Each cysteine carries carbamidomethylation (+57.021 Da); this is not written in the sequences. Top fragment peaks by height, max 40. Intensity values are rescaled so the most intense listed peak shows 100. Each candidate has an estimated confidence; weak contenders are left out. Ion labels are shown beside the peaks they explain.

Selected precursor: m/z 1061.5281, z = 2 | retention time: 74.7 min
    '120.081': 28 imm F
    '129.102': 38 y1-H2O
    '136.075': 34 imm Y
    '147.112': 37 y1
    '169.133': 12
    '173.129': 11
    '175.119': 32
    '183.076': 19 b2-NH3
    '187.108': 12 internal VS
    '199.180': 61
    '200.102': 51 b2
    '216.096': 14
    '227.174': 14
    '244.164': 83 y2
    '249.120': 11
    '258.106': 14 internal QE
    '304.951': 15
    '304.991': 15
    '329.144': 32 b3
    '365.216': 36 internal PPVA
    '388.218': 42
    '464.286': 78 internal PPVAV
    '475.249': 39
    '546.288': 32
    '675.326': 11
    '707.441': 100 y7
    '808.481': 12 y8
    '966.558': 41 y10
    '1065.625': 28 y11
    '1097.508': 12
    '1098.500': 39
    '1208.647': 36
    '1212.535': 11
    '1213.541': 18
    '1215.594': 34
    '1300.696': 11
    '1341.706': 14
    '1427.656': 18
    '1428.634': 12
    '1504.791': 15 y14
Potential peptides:
#1 AQEASMYEFVSATPPVAVPK | 0.90
Bond coverage: 9 of 19
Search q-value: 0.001
Protein match: BRCA1-associated RING domain protein 1 (Bard1, O70445)
Position in protein: 167-186
Precursor neutral mass: 2121.042 Da
Stretches of unproven order: A1-Q2, A4-M6, Y7-F9, S11-A12, P14-V18

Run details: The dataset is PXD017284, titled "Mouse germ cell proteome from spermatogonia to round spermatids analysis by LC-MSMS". The sample is from Mus musculus. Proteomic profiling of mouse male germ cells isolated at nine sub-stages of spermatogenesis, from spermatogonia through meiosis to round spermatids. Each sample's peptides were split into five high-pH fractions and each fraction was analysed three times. Cleavage enzyme: trypsin. Instrument used: Q Exactive HF. Fragmentation used: HCD.